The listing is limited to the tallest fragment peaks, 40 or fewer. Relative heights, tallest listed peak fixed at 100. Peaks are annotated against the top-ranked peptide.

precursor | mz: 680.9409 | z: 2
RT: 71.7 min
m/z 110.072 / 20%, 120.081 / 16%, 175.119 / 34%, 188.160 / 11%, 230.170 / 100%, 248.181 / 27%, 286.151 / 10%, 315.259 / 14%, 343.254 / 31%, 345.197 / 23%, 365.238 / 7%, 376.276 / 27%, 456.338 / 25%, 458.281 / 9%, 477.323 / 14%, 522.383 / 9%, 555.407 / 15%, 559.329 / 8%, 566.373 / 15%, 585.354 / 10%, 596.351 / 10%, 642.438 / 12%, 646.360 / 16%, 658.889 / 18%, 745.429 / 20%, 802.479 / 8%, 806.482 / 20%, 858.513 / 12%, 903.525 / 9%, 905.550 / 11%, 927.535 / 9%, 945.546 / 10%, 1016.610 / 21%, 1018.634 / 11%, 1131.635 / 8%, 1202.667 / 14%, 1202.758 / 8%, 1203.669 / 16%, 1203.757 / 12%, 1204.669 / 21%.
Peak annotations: y1 (376.276), y2 (477.323), y5 (806.482), y6 (905.550), y7 (1018.634), b1 (343.254), b2 (456.338), b3 (555.407), b4 (642.438), a1 (315.259), whole tag (230.170)
Best hit: [+229.1629]-LLVSLETK[+229.1629] (confidence 99%)
Modified residues: a TMT 6/10/11-plex tag on the N-terminus and a TMT 6/10/11-plex tag on K8
Chemical formula: C57[13C]8H115N11[15N]2O17
Theoretical neutral mass: 1359.8743 Da
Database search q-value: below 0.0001
From protein: Dysferlin (DYSF, A0A9L0R8C2)
Observed mass: 1359.867 Da
Probable second peptide in the scan: [+229.1629]-DLTSVLSLQR, 2+, precursor 680.90. Ions: y1 (175.119), b2 (458.281), b3 (559.329), b4 (646.360), b5 (745.429), y7 (802.479), b6 (858.513), y8 (903.525), b7 (945.546), y9 (1016.610)

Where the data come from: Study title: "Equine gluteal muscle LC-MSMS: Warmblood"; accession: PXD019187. In terms of species, the sample is from Equus caballus. The sample: strain: Warmblood; material: gluteus medius muscle; mixed groups: myofibrillar myopathy and control horses in one TMT10 set; extract: RIPA buffer protein extract, tryptic peptides. Digestion enzyme: trypsin. Acquired on Q Exactive HF.